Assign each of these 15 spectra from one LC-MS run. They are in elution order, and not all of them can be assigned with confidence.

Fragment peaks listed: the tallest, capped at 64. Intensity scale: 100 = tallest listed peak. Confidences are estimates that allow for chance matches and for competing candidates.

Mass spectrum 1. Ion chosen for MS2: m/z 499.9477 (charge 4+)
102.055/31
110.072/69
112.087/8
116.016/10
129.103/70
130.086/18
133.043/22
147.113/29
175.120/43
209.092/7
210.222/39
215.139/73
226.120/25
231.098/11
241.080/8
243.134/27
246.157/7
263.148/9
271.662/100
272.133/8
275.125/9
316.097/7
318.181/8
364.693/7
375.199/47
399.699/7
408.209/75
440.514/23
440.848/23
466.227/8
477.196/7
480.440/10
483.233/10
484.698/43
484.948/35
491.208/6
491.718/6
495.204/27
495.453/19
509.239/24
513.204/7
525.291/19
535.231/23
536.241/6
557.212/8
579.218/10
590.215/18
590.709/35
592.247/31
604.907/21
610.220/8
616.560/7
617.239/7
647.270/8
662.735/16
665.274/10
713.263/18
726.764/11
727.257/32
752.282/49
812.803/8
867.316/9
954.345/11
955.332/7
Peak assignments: no ion series assigned
Putative peptide: none found

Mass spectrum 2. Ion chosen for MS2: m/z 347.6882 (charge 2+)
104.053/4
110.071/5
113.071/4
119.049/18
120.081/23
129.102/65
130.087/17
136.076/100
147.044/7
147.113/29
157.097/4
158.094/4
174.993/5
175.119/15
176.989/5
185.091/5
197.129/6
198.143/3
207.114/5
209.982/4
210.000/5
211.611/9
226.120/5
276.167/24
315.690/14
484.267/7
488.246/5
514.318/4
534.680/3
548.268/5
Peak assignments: no ion series assigned
Putative peptide: unassigned

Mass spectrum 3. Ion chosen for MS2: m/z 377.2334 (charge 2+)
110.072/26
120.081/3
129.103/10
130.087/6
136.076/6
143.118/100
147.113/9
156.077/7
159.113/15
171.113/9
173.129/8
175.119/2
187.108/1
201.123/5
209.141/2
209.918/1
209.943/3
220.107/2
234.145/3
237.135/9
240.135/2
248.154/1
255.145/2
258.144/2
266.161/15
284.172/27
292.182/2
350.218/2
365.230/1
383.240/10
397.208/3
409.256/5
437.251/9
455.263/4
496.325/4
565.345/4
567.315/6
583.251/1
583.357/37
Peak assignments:
- y1, 147.113
- y2, 284.172
- y3, 383.240
- y4, 496.325
- y5, 583.357
- y5^2, 292.182
- b2, 171.113
- b3, 258.144
- y1-H2O, 129.103
- y1-NH3, 130.087
- y2-H2O, 266.161
- y3-H2O, 365.230
- y5-H2O, 565.345
- b3-H2O, 240.135
- a2, 143.118
- internal IS-CO, 173.129
- internal IS, 201.123
- internal VH-CO, 209.141
- internal VH, 237.135
- internal LVH, 350.218
- internal SLVH, 437.251
- immonium H, 110.072
Putative peptide: GISLVHK
Probability: 90%
Modifications: none | Protein: Protein GrpE (grpE, Q182F1)

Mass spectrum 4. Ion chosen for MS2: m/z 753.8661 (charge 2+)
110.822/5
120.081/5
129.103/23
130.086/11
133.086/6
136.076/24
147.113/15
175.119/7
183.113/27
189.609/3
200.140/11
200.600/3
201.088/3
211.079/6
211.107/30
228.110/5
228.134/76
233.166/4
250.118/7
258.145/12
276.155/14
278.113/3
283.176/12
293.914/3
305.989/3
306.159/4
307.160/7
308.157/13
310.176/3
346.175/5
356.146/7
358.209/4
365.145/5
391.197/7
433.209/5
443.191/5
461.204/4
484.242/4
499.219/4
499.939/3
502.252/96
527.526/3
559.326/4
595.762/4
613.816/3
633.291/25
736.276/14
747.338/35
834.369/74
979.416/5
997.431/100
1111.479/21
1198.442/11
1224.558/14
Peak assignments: no ion series assigned
Putative peptide: no reliable match

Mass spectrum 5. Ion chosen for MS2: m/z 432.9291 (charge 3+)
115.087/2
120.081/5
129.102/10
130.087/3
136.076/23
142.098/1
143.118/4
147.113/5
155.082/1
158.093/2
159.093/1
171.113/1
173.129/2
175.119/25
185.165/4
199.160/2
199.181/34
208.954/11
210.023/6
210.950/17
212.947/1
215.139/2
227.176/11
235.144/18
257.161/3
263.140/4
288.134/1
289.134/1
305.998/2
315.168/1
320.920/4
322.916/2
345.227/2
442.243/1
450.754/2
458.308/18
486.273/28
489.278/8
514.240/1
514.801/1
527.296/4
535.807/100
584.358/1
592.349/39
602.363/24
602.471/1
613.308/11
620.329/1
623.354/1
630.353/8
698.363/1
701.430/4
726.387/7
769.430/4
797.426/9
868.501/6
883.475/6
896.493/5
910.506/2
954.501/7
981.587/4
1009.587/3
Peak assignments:
- y1, 175.119
- y3, 345.227
- y4, 458.308
- y6, 630.353
- y8^2, 450.754
- y9^2, 486.273
- y10^2, 535.807
- y11^2, 592.349
- b2, 227.176
- y1-NH3, 158.093
- y2-NH3, 257.161
- y7-NH3, 769.430
- y8-NH3, 883.475
- y8-NH3^2, 442.243
- y10-NH3^2, 527.296
- a2, 199.181
- internal VA-CO, 143.118
- internal VA, 171.113
Putative peptide: ILVANRGDIAVR
Probability: 99%
Modifications: none | Protein: Biotin carboxylase (accC, Q187P8)

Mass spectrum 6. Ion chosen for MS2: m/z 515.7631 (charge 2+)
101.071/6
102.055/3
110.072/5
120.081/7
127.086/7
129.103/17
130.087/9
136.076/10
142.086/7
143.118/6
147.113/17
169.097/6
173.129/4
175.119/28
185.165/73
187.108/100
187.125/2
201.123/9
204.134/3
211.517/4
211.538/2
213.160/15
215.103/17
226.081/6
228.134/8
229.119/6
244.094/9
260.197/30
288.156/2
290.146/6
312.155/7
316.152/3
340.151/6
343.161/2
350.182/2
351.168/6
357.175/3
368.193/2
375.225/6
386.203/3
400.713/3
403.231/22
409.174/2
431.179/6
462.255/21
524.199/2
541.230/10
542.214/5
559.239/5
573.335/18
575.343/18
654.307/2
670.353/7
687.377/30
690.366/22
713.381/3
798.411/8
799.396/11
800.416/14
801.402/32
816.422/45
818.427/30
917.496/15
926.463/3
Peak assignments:
- y1, 175.119
- y2, 290.146
- y3, 403.231
- y5, 573.335
- y6, 687.377
- y7, 816.422
- b2, 215.103
- y3-NH3, 386.203
- y6-NH3, 670.353
- y7-H2O, 798.411
- y7-NH3, 799.396
- a2, 187.108
- a3, 316.152
- internal VEN, 343.161
- immonium E, 102.055
Putative peptide: DVENGILDR
Probability: 95%
Modifications: none

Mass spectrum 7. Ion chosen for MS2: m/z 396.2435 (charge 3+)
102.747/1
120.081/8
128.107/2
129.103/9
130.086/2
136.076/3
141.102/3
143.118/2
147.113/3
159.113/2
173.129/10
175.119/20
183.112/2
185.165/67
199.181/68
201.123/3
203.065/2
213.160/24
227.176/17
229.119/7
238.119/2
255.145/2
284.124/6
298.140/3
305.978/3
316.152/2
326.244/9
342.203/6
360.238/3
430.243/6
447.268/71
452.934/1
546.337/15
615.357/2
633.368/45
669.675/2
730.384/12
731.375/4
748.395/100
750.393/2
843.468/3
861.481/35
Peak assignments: no ion series assigned
Putative peptide: not identified

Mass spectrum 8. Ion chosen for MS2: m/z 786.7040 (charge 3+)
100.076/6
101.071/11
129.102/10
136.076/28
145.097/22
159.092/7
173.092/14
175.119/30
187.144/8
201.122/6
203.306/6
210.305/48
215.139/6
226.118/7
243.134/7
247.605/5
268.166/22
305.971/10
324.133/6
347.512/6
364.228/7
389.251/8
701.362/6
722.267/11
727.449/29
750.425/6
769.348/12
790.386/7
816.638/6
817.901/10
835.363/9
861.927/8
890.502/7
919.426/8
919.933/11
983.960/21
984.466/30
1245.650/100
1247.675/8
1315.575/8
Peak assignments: no ion series assigned
Putative peptide: no confident match

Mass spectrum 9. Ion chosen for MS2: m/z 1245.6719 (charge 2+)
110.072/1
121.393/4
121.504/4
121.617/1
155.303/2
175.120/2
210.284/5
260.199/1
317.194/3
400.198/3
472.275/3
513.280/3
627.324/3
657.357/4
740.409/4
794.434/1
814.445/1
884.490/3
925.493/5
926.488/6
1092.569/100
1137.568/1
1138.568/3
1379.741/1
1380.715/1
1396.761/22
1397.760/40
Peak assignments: no ion series assigned
Putative peptide: not identified

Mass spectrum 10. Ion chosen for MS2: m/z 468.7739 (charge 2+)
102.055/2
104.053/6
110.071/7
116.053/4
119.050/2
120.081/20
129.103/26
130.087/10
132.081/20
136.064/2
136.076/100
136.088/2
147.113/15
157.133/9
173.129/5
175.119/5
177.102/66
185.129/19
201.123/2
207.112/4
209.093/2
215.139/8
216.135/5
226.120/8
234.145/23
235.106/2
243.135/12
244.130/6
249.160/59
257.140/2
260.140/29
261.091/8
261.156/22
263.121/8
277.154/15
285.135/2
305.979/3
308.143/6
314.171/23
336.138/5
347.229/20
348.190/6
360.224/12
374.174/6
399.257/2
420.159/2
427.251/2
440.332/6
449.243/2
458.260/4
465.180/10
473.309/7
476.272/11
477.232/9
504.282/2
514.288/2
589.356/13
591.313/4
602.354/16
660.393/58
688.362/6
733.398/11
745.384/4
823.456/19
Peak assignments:
- y1, 147.113
- y2, 234.145
- y3, 347.229
- y4, 476.272
- y5, 589.356
- y6, 660.393
- y7, 823.456
- b2, 277.154
- b3, 348.190
- y1-H2O, 129.103
- y1-NH3, 130.087
- y2-H2O, 216.135
- y4-H2O, 458.260
- a2, 249.160
- internal AL-CO, 157.133
- internal IS-CO, 173.129
- internal AL, 185.129
- internal IS, 201.123
- internal YA-CO, 207.112
- internal LE-CO, 215.139
- internal YA, 235.106
- internal LE, 243.135
- internal ALE, 314.171
- internal YALE, 477.232
- immonium E, 102.055
- immonium Y, 136.076
Putative peptide: LYALEISK
Probability: 99%
Modifications: none | Protein: Kinase (CD630_19670, Q187S6)

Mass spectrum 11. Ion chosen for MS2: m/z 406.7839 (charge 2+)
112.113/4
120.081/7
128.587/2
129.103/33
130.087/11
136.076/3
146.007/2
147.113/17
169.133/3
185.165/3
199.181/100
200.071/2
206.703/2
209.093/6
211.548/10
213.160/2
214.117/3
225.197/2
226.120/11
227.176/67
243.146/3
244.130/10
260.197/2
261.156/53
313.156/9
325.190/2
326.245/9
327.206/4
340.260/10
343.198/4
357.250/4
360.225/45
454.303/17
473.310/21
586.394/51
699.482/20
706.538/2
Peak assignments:
- y1, 147.113
- y2, 261.156
- y3, 360.225
- y4, 473.310
- y5, 586.394
- y6, 699.482
- b2, 227.176
- b3, 340.260
- y1-H2O, 129.103
- y1-NH3, 130.087
- y2-H2O, 243.146
- y2-NH3, 244.130
- y3-NH3, 343.198
- a2, 199.181
- internal IV-CO, 185.165
- internal IV, 213.160
- internal VN, 214.117
- internal LIV, 326.245
- internal IVN, 327.206
Putative peptide: ILLIVNK
Probability: 98%
Modifications: none | Protein: Bifunctional carbon monoxide dehydrogenase/acetyl-CoA synthase,nickel-inserting subunit (CD630_07240, Q189S2)

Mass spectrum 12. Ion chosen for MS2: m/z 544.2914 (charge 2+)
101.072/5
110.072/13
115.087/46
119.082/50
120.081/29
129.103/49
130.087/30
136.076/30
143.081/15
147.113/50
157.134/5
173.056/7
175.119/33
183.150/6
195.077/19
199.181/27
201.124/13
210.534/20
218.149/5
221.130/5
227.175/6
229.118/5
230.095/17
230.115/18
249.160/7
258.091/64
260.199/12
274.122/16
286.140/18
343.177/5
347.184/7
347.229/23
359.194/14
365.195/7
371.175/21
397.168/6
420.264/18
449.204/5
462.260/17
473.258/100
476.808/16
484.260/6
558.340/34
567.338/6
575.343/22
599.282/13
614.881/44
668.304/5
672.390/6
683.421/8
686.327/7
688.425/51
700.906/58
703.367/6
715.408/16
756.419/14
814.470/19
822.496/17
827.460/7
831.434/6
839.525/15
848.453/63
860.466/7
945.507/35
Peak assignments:
- y1, 147.113
- y2, 260.199
- y3, 347.229
- y4, 462.260
- y5, 575.343
- y6, 688.425
- y7, 848.453
- y8, 945.507
- y8^2, 473.258
- b2, 143.081
- y1-H2O, 129.103
- y1-NH3, 130.087
- y7-NH3, 831.434
- a2, 115.087
- internal PC(cam)I, 371.175
- internal PC(cam)II, 484.260
Putative peptide: AAPC(cam)IIDSLK
Probability: 90%
Modifications: carbamidomethylation on C4 | Protein: cysteine-S-conjugate beta-lyase (CD630_27330, Q183G9)

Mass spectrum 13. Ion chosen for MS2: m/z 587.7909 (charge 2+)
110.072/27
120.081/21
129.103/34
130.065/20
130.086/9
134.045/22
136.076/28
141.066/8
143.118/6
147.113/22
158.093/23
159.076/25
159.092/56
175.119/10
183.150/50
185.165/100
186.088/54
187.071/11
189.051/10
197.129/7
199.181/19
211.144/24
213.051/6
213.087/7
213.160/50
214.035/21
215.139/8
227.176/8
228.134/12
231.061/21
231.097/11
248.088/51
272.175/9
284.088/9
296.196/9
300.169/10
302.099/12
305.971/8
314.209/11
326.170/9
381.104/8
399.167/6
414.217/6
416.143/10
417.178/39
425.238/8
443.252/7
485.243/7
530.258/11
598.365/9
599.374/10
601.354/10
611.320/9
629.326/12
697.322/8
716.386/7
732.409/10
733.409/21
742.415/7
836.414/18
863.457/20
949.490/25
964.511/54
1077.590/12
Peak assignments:
- y1, 134.045
- y2, 248.088
- b2, 213.160
- b3, 314.209
- b4, 443.252
- b5, 629.326
- b6, 742.415
- y2-NH3, 231.061
- y3-NH3, 302.099
- y4-NH3, 416.143
- b3-H2O, 296.196
- b4-H2O, 425.238
- b5-H2O, 611.320
- a2, 185.165
- internal TEW-H2O, 399.167
- internal WLN, 414.217
- internal TEW, 417.178
- internal LTEW, 530.258
- immonium W, 159.092
Putative peptide: VLTEWLNAND
Probability: 95%
Modifications: none | Protein: Proline iminopeptidase (pip, Q184M8)

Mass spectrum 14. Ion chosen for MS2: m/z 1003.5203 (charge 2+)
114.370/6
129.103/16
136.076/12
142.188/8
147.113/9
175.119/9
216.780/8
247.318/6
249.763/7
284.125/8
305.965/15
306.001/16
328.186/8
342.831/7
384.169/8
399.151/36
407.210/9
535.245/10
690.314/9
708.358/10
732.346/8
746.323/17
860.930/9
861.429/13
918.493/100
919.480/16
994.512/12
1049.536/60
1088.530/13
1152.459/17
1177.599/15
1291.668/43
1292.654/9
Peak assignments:
- y1, 175.119
- y3, 407.210
- y6, 708.358
- y8, 918.493
- y9, 1049.536
- y11, 1291.668
- y16^2, 860.930
- b11, 1088.530
- prec-H2O^2, 994.512
- y16^2 isotope, 861.429
Putative peptide: ATIGGSDINKMPIGMIMTR
Probability: 90%
Modifications: none | Protein: Transcriptional repressor ccpn (CD630_24120, Q181Z7)

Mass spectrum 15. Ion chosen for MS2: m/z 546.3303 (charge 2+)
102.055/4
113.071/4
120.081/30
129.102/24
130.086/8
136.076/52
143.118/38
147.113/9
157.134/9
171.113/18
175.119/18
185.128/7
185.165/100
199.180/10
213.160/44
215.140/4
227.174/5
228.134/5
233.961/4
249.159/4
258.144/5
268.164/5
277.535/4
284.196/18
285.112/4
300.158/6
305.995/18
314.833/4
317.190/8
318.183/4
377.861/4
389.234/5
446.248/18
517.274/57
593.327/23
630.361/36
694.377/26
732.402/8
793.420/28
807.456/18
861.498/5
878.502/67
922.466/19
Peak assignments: no ion series assigned
Putative peptide: unknown

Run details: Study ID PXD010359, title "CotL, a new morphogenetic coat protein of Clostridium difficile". Sample species: Clostridioides difficile 630. The sample: strain: 630; material: spores; extract: total spore proteins, urea 8 M. Enzyme: trypsin. Mass spectrometer: Q Exactive HF. Fragmentation method: HCD.